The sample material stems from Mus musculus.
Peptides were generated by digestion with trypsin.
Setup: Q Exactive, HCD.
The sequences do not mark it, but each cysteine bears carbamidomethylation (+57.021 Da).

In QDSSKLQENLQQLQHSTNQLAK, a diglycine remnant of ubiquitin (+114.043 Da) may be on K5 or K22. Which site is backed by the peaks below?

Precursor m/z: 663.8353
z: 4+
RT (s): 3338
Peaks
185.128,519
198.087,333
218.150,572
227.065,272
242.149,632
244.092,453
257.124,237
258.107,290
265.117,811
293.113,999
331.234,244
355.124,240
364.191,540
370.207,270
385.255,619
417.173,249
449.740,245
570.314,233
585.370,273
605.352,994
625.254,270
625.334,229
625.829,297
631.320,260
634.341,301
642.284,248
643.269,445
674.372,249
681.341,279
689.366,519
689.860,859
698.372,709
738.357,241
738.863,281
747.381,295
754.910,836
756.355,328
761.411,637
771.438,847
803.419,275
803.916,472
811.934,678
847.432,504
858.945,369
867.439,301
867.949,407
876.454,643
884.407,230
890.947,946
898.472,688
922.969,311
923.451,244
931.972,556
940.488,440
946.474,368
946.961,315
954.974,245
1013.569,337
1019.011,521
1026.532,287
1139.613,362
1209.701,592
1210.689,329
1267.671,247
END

The site of modification is K5; the peptide is QDSSK(+114.04)LQENLQQLQHSTNQLAK. For y12²⁺ at 698.372, y13²⁺ at 754.910 and y8 at 898.472, K5 gives a match and placement on K22 gives none.

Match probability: 90%
Fragment assignments:
int. LA: 185.128
y2: 218.150
b2-NH3: 227.065
int. LQ: 242.149
b2: 244.092
int. QQ: 257.124
int. QE: 258.107
y3: 331.234
int. LQQ: 370.207
y8²⁺: 449.740
y10²⁺: 570.314
y11-H2O²⁺: 625.334
y11-NH3²⁺: 625.829
b15³⁺: 631.320
y11²⁺: 634.341
b5-H2O: 642.284
b5-NH3: 643.269
y6: 674.372
y12-H2O²⁺: 689.366
y12-NH3²⁺: 689.860
y12²⁺: 698.372
y13²⁺: 754.910
b6-NH3: 756.355
y7: 761.411
y14-NH3²⁺: 803.419
y14-NH3²⁺ M+1: 803.916
y14²⁺: 811.934
y15-H2O²⁺: 867.439
y15-NH3²⁺: 867.949
y15²⁺: 876.454
b7-NH3: 884.407
y8: 898.472
y16-NH3²⁺: 931.972
y16²⁺: 940.488
b15²⁺: 946.474
y9: 1026.532
y10: 1139.613
y11: 1267.671